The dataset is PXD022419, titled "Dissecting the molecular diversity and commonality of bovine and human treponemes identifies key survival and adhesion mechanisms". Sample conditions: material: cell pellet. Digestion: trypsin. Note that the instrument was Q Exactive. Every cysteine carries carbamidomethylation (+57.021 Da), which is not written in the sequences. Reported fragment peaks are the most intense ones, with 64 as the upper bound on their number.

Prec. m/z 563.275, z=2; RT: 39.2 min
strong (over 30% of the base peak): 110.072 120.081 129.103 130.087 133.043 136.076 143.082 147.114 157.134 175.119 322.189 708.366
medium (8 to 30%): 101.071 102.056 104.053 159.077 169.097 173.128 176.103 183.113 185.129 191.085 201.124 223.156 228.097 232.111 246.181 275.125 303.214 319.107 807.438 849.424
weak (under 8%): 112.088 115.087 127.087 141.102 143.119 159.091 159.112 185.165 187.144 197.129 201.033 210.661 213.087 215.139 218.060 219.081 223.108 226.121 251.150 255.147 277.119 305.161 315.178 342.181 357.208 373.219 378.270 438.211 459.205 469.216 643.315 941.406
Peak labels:
322.189,y2
120.081,imm(F)
133.043,imm(C(cam))
175.119,y1
708.366,y6
807.438,y7
159.077,b2
319.107,b3
305.161,y2-NH3
112.088,imm(R-NH3)
Peptide: TGCVTVADFR, probability 0.98
Modified residues: only the fixed ones
Elemental formula: C47H76N14O16S
Monoisotopic mass: 1124.5284 Da
Matched intensity: 33%
Bond coverage: 5 of 9
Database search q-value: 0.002
Source protein: Anhydro-N-acetylmuramic acid kinase (anmK, A0AA87TFQ5)
Location: 207-216
Precursor neutral mass: 1124.535 Da